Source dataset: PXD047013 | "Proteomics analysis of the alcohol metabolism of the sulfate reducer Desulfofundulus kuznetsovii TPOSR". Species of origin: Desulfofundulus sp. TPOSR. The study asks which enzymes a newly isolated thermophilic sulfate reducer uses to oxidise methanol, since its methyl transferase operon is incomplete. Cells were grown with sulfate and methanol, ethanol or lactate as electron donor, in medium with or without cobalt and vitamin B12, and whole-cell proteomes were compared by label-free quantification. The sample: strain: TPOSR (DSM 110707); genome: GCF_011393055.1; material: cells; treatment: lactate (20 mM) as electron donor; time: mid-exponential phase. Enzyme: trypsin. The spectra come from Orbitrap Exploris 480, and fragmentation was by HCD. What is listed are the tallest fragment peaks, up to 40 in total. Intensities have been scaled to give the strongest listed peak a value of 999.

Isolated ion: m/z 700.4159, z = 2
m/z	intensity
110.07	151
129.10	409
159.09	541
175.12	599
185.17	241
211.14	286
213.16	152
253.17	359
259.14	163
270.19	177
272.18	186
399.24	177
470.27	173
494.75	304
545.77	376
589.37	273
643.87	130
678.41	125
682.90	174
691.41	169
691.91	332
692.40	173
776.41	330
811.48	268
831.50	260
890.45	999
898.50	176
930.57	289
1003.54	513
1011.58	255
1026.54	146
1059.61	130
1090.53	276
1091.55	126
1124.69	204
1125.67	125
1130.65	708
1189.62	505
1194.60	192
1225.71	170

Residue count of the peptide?
Residues: 12.

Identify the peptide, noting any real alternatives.
LRAEVIESLLTR (confidence 0.90)

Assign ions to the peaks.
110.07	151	none
129.10	409	none
159.09	541	none
175.12	599	y1
185.17	241	internal VI-CO
211.14	286	none
213.16	152	internal VI
253.17	359	b2-NH3
259.14	163	y2-NH3
270.19	177	b2
272.18	186	none
399.24	177	none
470.27	173	b4
494.75	304	none
545.77	376	none
589.37	273	y5
643.87	130	y11(2+)
678.41	125	none
682.90	174	none
691.41	169	p-H2O(2+)
691.91	332	p-NH3(2+)
692.40	173	none
776.41	330	none
811.48	268	b7
831.50	260	y7
890.45	999	none
898.50	176	b8
930.57	289	y8
1003.54	513	none
1011.58	255	b9
1026.54	146	none
1059.61	130	y9
1090.53	276	none
1091.55	126	none
1124.69	204	none
1125.67	125	none
1130.65	708	y10
1189.62	505	none
1194.60	192	none
1225.71	170	b11

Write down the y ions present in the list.
y1, y5, y7, y8, y9, y10 and y11.